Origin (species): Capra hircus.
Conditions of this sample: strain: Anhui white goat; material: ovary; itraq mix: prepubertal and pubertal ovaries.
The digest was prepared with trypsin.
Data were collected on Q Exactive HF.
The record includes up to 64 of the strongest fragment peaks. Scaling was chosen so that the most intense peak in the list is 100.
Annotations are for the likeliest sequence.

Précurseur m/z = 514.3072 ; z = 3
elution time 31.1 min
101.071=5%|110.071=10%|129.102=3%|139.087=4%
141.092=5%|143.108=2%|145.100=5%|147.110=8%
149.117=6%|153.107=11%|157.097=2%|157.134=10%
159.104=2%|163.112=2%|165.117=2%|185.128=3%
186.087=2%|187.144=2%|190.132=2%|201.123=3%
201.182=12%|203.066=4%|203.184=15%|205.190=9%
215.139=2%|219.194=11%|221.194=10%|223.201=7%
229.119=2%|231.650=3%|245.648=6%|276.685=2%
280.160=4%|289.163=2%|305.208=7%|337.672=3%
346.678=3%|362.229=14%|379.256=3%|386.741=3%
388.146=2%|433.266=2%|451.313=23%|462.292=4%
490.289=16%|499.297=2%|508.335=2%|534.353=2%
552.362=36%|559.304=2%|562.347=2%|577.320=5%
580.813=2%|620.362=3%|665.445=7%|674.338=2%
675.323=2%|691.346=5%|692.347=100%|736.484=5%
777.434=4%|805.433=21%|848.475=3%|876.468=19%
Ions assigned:
451.313,y1+ +K[iTRAQ8plex]
552.362,y2+ +T
276.685,y2++
665.445,y3+ +I
736.484,y4+ +A
362.229,b1+ +[iTRAQ8plex]-G
490.289,b2+ +Q
577.320,b3+ +S
692.347,b4+ +D
805.433,b5+ +I
876.468,b6+ +A
534.353,y2-H2O+
559.304,b3-H2O+
674.338,b4-H2O+
675.323,b4-NH3+
462.292,a2+
777.434,a5+
848.475,a6+
157.134,internal IA-CO
185.128,internal IA
187.144,internal IT-CO
201.123,internal DI-CO
203.066,internal SD
215.139,internal IT
229.119,internal DI
101.071,Imm-Q
Top candidate: [iTRAQ8plex]-GQSDIAITK[iTRAQ8plex] (high)
PTMs: an iTRAQ 8-plex tag on the N-terminus and an iTRAQ 8-plex tag on K9; Chemical formula: C53[13C]14H117N17[15N]2O21; Calculated monoisotopic mass: 1539.9082 Da; Error: -5.5 ppm; Explained intensity: 62%; Protein's organism: Capra hircus; Measured neutral mass: 1539.900 Da; Order taken from the database: none